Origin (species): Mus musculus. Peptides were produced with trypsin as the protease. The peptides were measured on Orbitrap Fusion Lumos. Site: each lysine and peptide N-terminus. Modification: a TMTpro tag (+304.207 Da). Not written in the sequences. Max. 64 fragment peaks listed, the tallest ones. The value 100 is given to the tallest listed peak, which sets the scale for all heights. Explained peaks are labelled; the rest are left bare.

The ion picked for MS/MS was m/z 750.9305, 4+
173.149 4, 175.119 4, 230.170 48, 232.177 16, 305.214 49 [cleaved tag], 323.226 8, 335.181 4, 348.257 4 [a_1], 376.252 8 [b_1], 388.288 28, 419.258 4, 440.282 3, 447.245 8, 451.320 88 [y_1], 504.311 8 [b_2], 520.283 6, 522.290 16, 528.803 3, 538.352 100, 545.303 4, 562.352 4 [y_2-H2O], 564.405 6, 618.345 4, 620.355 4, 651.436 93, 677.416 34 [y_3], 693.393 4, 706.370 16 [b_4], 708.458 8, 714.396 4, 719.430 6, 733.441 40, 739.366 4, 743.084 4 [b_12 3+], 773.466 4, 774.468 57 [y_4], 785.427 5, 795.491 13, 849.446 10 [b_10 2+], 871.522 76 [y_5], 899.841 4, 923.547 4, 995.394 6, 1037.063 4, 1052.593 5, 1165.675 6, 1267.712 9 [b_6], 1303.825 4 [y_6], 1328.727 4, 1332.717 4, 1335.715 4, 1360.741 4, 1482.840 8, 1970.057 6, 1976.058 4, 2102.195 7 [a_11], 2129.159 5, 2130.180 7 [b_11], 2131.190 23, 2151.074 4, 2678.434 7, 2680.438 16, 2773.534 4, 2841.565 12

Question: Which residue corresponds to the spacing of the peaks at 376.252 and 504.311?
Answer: The residue matching the gap of 128.059 is glutamine (Q), residue mass 128.059.

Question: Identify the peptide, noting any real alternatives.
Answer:
1) AQSDKEATEEKPPPEK 99%

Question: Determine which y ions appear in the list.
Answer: y1, y3, y4, y5 and y6.

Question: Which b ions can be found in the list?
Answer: b1, b2, b4, b6, b10, b11 and b12.

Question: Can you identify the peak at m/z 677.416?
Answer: The ion y_3 accounts for m/z 677.416: the last 3 residues (PEK), charge 1+.